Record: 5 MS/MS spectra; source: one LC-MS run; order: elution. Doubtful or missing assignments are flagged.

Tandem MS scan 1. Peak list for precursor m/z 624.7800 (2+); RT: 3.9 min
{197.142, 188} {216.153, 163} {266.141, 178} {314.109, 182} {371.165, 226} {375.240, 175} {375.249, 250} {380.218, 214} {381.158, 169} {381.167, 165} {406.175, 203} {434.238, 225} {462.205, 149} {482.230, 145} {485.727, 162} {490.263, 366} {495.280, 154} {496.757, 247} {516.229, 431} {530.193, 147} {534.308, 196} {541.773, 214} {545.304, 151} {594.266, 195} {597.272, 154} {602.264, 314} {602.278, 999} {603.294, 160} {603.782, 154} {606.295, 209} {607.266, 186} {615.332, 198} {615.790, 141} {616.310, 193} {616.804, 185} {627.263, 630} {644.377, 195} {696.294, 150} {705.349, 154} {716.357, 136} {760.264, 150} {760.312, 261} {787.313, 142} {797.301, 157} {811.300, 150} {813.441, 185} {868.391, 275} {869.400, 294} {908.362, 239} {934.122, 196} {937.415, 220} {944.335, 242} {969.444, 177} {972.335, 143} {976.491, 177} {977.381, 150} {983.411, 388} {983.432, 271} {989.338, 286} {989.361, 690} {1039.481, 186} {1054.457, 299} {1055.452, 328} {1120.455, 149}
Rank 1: [Carbamidomethyl]-HADYTNDDLK
Est. probability: 80%
Next best: H[Carbamidomethyl]ADYTNDDLK [10%]
Assigned peaks under the best match:
{197.142, 188}(n/a) {216.153, 163}(n/a) {266.141, 178}(n/a) {314.109, 182}(n/a) {371.165, 226}(n/a) {375.240, 175}(n/a) {375.249, 250}(n/a) {380.218, 214}(n/a) {381.158, 169}(b3) {381.167, 165}(n/a) {406.175, 203}(n/a) {434.238, 225}(n/a) {462.205, 149}(n/a) {482.230, 145}(n/a) {485.727, 162}(n/a) {490.263, 366}(n/a) {495.280, 154}(n/a) {496.757, 247}(n/a) {516.229, 431}(n/a) {530.193, 147}(n/a) {534.308, 196}(n/a) {541.773, 214}(n/a) {545.304, 151}(n/a) {594.266, 195}(n/a) {597.272, 154}(n/a) {602.264, 314}(n/a) {602.278, 999}(n/a) {603.294, 160}(n/a) {603.782, 154}(n/a) {606.295, 209}(n/a) {607.266, 186}(n/a) {615.332, 198}(n/a) {615.790, 141}(n/a) {616.310, 193}(n/a) {616.804, 185}(n/a) {627.263, 630}(b5-H2O) {644.377, 195}(n/a) {696.294, 150}(n/a) {705.349, 154}(y6) {716.357, 136}(n/a) {760.264, 150}(n/a) {760.312, 261}(n/a) {787.313, 142}(n/a) {797.301, 157}(n/a) {811.300, 150}(n/a) {813.441, 185}(n/a) {868.391, 275}(y7) {869.400, 294}(y7 M+1) {908.362, 239}(n/a) {934.122, 196}(n/a) {937.415, 220}(n/a) {944.335, 242}(n/a) {969.444, 177}(n/a) {972.335, 143}(b8-NH3) {976.491, 177}(n/a) {977.381, 150}(n/a) {983.411, 388}(n/a) {983.432, 271}(y8) {989.338, 286}(n/a) {989.361, 690}(b8) {1039.481, 186}(n/a) {1054.457, 299}(y9) {1055.452, 328}(y9 M+1) {1120.455, 149}(n/a)

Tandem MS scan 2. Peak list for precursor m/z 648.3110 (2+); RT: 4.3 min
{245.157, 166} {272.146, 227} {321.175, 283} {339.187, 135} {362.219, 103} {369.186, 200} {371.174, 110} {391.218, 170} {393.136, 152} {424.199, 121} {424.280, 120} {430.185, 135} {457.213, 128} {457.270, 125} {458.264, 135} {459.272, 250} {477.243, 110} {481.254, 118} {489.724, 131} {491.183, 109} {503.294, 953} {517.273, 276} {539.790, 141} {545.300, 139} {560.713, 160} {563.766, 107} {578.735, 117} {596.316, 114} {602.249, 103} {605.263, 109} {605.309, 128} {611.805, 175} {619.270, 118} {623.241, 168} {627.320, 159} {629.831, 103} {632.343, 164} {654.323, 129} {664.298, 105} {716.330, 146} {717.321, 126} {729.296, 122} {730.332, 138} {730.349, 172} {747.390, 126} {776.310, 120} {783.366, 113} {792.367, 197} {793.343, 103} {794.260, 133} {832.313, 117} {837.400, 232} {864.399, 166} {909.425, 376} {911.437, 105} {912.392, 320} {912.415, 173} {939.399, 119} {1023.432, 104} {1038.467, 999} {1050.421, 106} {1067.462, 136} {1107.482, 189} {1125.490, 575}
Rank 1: [Carbamidomethyl]-LSEYNEPGTTK
Est. probability: 80%
Next best: another sequence or form [20%]
Assigned peaks:
{245.157, 166}(n/a) {272.146, 227}(n/a) {321.175, 283}(n/a) {339.187, 135}(n/a) {362.219, 103}(n/a) {369.186, 200}(n/a) {371.174, 110}(n/a) {391.218, 170}(n/a) {393.136, 152}(n/a) {424.199, 121}(n/a) {424.280, 120}(n/a) {430.185, 135}(n/a) {457.213, 128}(n/a) {457.270, 125}(n/a) {458.264, 135}(n/a) {459.272, 250}(n/a) {477.243, 110}(n/a) {481.254, 118}(n/a) {489.724, 131}(n/a) {491.183, 109}(n/a) {503.294, 953}(n/a) {517.273, 276}(n/a) {539.790, 141}(n/a) {545.300, 139}(n/a) {560.713, 160}(n/a) {563.766, 107}(n/a) {578.735, 117}(n/a) {596.316, 114}(n/a) {602.249, 103}(n/a) {605.263, 109}(n/a) {605.309, 128}(n/a) {611.805, 175}(n/a) {619.270, 118}(n/a) {623.241, 168}(n/a) {627.320, 159}(n/a) {629.831, 103}(n/a) {632.343, 164}(n/a) {654.323, 129}(n/a) {664.298, 105}(b5) {716.330, 146}(n/a) {717.321, 126}(n/a) {729.296, 122}(n/a) {730.332, 138}(n/a) {730.349, 172}(n/a) {747.390, 126}(n/a) {776.310, 120}(b6-NH3) {783.366, 113}(n/a) {792.367, 197}(n/a) {793.343, 103}(b6) {794.260, 133}(n/a) {832.313, 117}(n/a) {837.400, 232}(n/a) {864.399, 166}(n/a) {909.425, 376}(y8) {911.437, 105}(n/a) {912.392, 320}(n/a) {912.415, 173}(n/a) {939.399, 119}(n/a) {1023.432, 104}(n/a) {1038.467, 999}(y9) {1050.421, 106}(n/a) {1067.462, 136}(n/a) {1107.482, 189}(y10-H2O) {1125.490, 575}(y10)

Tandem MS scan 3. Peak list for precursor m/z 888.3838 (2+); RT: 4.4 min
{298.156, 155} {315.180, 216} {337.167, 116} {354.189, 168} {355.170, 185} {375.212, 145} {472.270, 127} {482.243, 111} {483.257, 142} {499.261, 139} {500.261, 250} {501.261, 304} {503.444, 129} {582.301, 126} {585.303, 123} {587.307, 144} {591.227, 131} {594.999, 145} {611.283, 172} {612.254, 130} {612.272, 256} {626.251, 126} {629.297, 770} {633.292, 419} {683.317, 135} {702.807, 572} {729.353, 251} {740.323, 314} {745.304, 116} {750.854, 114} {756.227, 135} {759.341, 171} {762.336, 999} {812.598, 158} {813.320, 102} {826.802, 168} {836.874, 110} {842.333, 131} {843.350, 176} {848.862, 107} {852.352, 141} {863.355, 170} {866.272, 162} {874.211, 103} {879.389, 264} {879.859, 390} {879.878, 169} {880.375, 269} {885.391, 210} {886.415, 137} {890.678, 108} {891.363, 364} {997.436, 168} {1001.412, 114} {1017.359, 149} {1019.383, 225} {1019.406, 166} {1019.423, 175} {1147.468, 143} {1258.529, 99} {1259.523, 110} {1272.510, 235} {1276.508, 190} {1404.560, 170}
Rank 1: [Carbamidomethyl]-NSLQEQQEEEEEAR
Est. probability: 50%
Next best: another sequence or form [50%]
Assigned peaks:
{298.156, 155}(n/a) {315.180, 216}(n/a) {337.167, 116}(n/a) {354.189, 168}(n/a) {355.170, 185}(n/a) {375.212, 145}(n/a) {472.270, 127}(n/a) {482.243, 111}(b4-H2O) {483.257, 142}(n/a) {499.261, 139}(n/a) {500.261, 250}(n/a) {501.261, 304}(n/a) {503.444, 129}(n/a) {582.301, 126}(n/a) {585.303, 123}(n/a) {587.307, 144}(n/a) {591.227, 131}(n/a) {594.999, 145}(n/a) {611.283, 172}(b5-H2O) {612.254, 130}(b5-NH3) {612.272, 256}(n/a) {626.251, 126}(n/a) {629.297, 770}(b5) {633.292, 419}(y5) {683.317, 135}(n/a) {702.807, 572}(y11++) {729.353, 251}(n/a) {740.323, 314}(b6-NH3) {745.304, 116}(y6-NH3) {750.854, 114}(n/a) {756.227, 135}(n/a) {759.341, 171}(y12++) {762.336, 999}(y6) {812.598, 158}(n/a) {813.320, 102}(n/a) {826.802, 168}(n/a) {836.874, 110}(n/a) {842.333, 131}(n/a) {843.350, 176}(n/a) {848.862, 107}(n/a) {852.352, 141}(n/a) {863.355, 170}(n/a) {866.272, 162}(n/a) {874.211, 103}(n/a) {879.389, 264}(prec-H2O++) {879.859, 390}(n/a) {879.878, 169}(prec-NH3++) {880.375, 269}(prec-NH3++ M+1) {885.391, 210}(b7) {886.415, 137}(n/a) {890.678, 108}(n/a) {891.363, 364}(y7) {997.436, 168}(b8-NH3) {1001.412, 114}(y8-H2O) {1017.359, 149}(n/a) {1019.383, 225}(n/a) {1019.406, 166}(n/a) {1019.423, 175}(y8) {1147.468, 143}(y9) {1258.529, 99}(y10-H2O) {1259.523, 110}(y10-NH3) {1272.510, 235}(b10) {1276.508, 190}(y10) {1404.560, 170}(y11)

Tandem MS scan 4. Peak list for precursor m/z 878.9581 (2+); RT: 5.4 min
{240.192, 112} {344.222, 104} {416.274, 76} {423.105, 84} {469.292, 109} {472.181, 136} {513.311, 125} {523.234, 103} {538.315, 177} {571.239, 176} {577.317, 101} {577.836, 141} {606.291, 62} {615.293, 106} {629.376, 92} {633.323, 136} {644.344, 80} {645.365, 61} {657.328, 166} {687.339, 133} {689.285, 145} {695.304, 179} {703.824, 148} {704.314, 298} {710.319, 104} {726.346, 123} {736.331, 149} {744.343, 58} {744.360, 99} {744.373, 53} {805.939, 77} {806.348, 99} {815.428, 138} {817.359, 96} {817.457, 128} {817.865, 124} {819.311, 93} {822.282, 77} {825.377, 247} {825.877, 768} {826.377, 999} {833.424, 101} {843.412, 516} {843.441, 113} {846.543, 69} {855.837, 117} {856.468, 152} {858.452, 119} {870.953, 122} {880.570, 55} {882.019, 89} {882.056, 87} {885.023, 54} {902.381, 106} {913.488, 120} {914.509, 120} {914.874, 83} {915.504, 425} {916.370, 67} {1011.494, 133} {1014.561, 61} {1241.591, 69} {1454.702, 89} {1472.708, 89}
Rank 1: [Carbamidomethyl]-VKEDSQVPATQTLQR
Est. probability: 20%
Next best: VK[Carbamidomethyl]EDSQVPATQTLQR [10%]; another sequence or form [70%]
Assigned peaks under the best match:
{240.192, 112}(n/a) {344.222, 104}(n/a) {416.274, 76}(n/a) {423.105, 84}(n/a) {469.292, 109}(n/a) {472.181, 136}(n/a) {513.311, 125}(n/a) {523.234, 103}(n/a) {538.315, 177}(n/a) {571.239, 176}(n/a) {577.317, 101}(n/a) {577.836, 141}(n/a) {606.291, 62}(n/a) {615.293, 106}(n/a) {629.376, 92}(n/a) {633.323, 136}(n/a) {644.344, 80}(n/a) {645.365, 61}(y5) {657.328, 166}(n/a) {687.339, 133}(n/a) {689.285, 145}(n/a) {695.304, 179}(n/a) {703.824, 148}(n/a) {704.314, 298}(n/a) {710.319, 104}(n/a) {726.346, 123}(b6-H2O) {736.331, 149}(n/a) {744.343, 58}(n/a) {744.360, 99}(b6) {744.373, 53}(n/a) {805.939, 77}(n/a) {806.348, 99}(n/a) {815.428, 138}(a7) {817.359, 96}(n/a) {817.457, 128}(y7) {817.865, 124}(n/a) {819.311, 93}(n/a) {822.282, 77}(n/a) {825.377, 247}(n/a) {825.877, 768}(n/a) {826.377, 999}(n/a) {833.424, 101}(n/a) {843.412, 516}(b7) {843.441, 113}(n/a) {846.543, 69}(n/a) {855.837, 117}(n/a) {856.468, 152}(n/a) {858.452, 119}(n/a) {870.953, 122}(n/a) {880.570, 55}(n/a) {882.019, 89}(n/a) {882.056, 87}(n/a) {885.023, 54}(n/a) {902.381, 106}(n/a) {913.488, 120}(n/a) {914.509, 120}(y8) {914.874, 83}(n/a) {915.504, 425}(n/a) {916.370, 67}(n/a) {1011.494, 133}(b9) {1014.561, 61}(n/a) {1241.591, 69}(n/a) {1454.702, 89}(y13-H2O) {1472.708, 89}(y13)

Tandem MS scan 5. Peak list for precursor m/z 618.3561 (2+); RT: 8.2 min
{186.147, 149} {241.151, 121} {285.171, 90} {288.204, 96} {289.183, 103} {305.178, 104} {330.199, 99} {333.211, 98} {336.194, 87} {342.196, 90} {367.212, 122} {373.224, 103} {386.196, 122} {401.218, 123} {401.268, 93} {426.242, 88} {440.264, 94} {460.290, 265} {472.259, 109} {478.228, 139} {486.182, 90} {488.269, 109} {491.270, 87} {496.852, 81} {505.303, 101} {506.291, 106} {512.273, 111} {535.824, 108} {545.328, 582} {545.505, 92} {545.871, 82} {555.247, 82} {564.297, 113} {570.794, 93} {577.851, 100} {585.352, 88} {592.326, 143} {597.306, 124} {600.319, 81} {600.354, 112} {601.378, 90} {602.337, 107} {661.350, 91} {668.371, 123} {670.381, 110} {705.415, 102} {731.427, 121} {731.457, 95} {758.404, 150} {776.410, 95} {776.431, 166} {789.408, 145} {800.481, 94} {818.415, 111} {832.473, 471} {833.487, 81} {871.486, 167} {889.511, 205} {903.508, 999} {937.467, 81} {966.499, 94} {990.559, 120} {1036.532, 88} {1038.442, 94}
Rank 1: [Carbamidomethyl]-FKATISALEAK
Est. probability: 65%
Next best: FK[Carbamidomethyl]ATISALEAK [5%]; another sequence or form [30%]
Assigned peaks under the best match:
{186.147, 149}(n/a) {241.151, 121}(n/a) {285.171, 90}(n/a) {288.204, 96}(n/a) {289.183, 103}(n/a) {305.178, 104}(n/a) {330.199, 99}(n/a) {333.211, 98}(n/a) {336.194, 87}(n/a) {342.196, 90}(n/a) {367.212, 122}(n/a) {373.224, 103}(n/a) {386.196, 122}(n/a) {401.218, 123}(n/a) {401.268, 93}(n/a) {426.242, 88}(n/a) {440.264, 94}(n/a) {460.290, 265}(n/a) {472.259, 109}(n/a) {478.228, 139}(n/a) {486.182, 90}(n/a) {488.269, 109}(n/a) {491.270, 87}(n/a) {496.852, 81}(n/a) {505.303, 101}(n/a) {506.291, 106}(n/a) {512.273, 111}(n/a) {535.824, 108}(n/a) {545.328, 582}(n/a) {545.505, 92}(n/a) {545.871, 82}(n/a) {555.247, 82}(n/a) {564.297, 113}(n/a) {570.794, 93}(n/a) {577.851, 100}(n/a) {585.352, 88}(n/a) {592.326, 143}(n/a) {597.306, 124}(n/a) {600.319, 81}(n/a) {600.354, 112}(b5-H2O) {601.378, 90}(n/a) {602.337, 107}(n/a) {661.350, 91}(n/a) {668.371, 123}(n/a) {670.381, 110}(n/a) {705.415, 102}(n/a) {731.427, 121}(y7) {731.457, 95}(n/a) {758.404, 150}(n/a) {776.410, 95}(n/a) {776.431, 166}(b7) {789.408, 145}(n/a) {800.481, 94}(n/a) {818.415, 111}(n/a) {832.473, 471}(y8) {833.487, 81}(n/a) {871.486, 167}(n/a) {889.511, 205}(b8) {903.508, 999}(y9) {937.467, 81}(n/a) {966.499, 94}(n/a) {990.559, 120}(n/a) {1036.532, 88}(n/a) {1038.442, 94}(n/a)

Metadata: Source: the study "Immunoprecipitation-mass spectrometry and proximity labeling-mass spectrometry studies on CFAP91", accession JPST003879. This one is from Mus musculus. Sample details: method: nanoLC-MS/MS, timsTOF Pro. Proteins were subjected to digestion with trypsin.